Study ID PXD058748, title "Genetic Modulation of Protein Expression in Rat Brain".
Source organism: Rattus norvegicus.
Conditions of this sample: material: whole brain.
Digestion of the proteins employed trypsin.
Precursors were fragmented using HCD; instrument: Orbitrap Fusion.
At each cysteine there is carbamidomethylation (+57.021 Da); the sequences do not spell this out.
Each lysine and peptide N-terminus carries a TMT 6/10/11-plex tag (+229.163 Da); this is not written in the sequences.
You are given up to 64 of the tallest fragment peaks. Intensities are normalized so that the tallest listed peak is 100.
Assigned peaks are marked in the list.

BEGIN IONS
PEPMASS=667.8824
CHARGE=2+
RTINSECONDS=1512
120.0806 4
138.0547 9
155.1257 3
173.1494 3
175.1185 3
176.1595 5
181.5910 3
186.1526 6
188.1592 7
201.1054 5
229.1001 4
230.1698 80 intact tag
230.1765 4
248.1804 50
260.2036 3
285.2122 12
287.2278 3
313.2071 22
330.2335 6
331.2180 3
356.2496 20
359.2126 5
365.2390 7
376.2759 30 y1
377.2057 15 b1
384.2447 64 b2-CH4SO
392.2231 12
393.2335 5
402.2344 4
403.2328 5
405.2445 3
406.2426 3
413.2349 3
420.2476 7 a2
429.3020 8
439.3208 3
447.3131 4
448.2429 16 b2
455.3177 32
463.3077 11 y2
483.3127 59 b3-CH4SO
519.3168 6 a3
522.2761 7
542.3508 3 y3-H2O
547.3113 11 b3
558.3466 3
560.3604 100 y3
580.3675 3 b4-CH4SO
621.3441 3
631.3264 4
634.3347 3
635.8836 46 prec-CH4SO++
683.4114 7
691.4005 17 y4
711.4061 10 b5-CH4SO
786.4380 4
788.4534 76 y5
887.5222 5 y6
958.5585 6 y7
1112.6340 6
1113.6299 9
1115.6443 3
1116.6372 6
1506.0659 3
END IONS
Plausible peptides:
- M[+15.9949]AVPMPSK: 99%
PTMs: oxidation on M1
Precursor mass error: -0.1 ppm
Intensity explained: 63%
Bond coverage: 7 of 7
From protein: Disco-interacting protein 2 homolog C (Dip2c, D3ZZB0)
Location: 164-171
Neutral mass: 1333.750 Da
Order not shown by the fragments: none